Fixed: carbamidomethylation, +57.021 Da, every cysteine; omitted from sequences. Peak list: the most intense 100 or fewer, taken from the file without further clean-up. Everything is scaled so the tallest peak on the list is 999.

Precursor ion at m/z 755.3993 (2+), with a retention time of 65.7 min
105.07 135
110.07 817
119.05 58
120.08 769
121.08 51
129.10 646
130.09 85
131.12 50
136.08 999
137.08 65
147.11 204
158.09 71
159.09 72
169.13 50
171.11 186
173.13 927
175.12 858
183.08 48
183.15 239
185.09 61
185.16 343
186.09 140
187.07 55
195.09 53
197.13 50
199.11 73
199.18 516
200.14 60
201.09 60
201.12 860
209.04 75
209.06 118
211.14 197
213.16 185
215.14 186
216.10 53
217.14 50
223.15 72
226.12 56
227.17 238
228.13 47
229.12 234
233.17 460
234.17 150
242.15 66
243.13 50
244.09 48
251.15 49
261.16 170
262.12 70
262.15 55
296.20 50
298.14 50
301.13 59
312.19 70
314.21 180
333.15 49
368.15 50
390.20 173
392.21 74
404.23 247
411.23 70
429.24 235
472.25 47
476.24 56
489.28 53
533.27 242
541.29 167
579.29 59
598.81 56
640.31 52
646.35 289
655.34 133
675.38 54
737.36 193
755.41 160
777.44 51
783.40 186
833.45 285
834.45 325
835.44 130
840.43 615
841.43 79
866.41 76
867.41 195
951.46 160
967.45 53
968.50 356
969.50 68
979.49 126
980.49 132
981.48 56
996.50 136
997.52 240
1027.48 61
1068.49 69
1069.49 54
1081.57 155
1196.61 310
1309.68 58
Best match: SLLDLQGHLEAASR - 99%
Mods: none
Formula: C64H108N20O22
Precursor mass error: -7.1 ppm
Share of listed intensity explained: 50%
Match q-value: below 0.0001
Protein: RAB11 family interacting protein 5 (RAB11FIP5, A0ABI7XL84)
Taxon: Felis catus
Residues whose order the peaks leave open: S1-L2
Assigned peaks:
* 110.07 = imm H
* 158.09 = y1-NH3
* 173.13 = a2
* 175.12 = y1
* 183.08 = internal EA-H2O
* 186.09 = internal QG
* 195.09 = internal GH
* 199.18 = internal LL-CO
* 201.09 = internal EA
* 201.12 = b2
* 215.14 = internal LE-CO
* 223.15 = internal HL-CO
* 227.17 = internal LL
* 229.12 = internal LD
* 242.15 = internal LQ
* 243.13 = internal LE
* 251.15 = internal HL
* 262.15 = y2
* 296.20 = b3-H2O
* 314.21 = b3
* 392.21 = y7++
* 404.23 = y4
* 411.23 = b4-H2O
* 429.24 = b4
* 476.24 = y9-NH3++
* 489.28 = b9++
* 533.27 = y5
* 541.29 = y10++
* 598.81 = y11++
* 646.35 = y6
* 655.34 = y12++
* 783.40 = y7
* 840.43 = y8
* 951.46 = y9-NH3
* 968.50 = y9
* 969.50 = y9 isotope
* 1081.57 = y10
* 1196.61 = y11
* 1309.68 = y12

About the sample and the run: Origin (species): Felis catus. Sample details: material: brain tissue; health: healthy. The enzyme used for digestion was trypsin. MS2 spectra: HCD, acquired on Q Exactive HF.